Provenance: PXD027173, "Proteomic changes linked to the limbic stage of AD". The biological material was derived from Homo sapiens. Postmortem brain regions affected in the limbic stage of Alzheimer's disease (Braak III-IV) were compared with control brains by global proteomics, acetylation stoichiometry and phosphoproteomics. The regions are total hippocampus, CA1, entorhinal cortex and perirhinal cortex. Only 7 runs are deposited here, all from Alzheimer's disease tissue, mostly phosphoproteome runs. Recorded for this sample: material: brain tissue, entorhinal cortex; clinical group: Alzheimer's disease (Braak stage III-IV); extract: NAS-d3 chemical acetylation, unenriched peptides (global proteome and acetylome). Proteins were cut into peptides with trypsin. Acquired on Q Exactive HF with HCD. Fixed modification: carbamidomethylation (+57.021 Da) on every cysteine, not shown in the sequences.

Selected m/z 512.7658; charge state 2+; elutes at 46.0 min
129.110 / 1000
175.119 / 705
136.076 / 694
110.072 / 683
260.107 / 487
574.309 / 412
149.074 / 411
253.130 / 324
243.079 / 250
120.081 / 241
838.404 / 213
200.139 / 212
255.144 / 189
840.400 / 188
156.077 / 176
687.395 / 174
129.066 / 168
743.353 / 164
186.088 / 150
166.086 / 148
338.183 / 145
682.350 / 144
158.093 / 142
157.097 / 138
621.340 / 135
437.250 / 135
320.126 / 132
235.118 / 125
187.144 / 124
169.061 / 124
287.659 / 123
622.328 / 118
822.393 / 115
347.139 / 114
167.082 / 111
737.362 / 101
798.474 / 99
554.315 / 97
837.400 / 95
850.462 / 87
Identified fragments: y1+ +R = 175.119 | y2+ +Y = 338.183 | y3+ +V = 437.250 | y4+ +H = 574.309 | y4++ = 287.659 | y5+ +I = 687.395 | y6+ +Y = 850.462 | y1-NH3+ = 158.093 | b3-H2O+ = 320.126 | imm(H) = 110.072 | imm(Y) = 136.076
Top candidate: SSYIHVYR
Probability correct: 99%
Modifications: none
Chemical formula: C47H69N13O13
Theoretical neutral mass: 1023.5138 Da
Mass error: +3.2 ppm
Share of listed intensity explained: 37%
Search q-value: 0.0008
From protein: Protein kinase C and casein kinase substrate in neurons protein 1 (PACSIN1, Q9BY11)
Residues: 262-269
Protein's organism: Homo sapiens
Precursor neutral mass: 1023.517 Da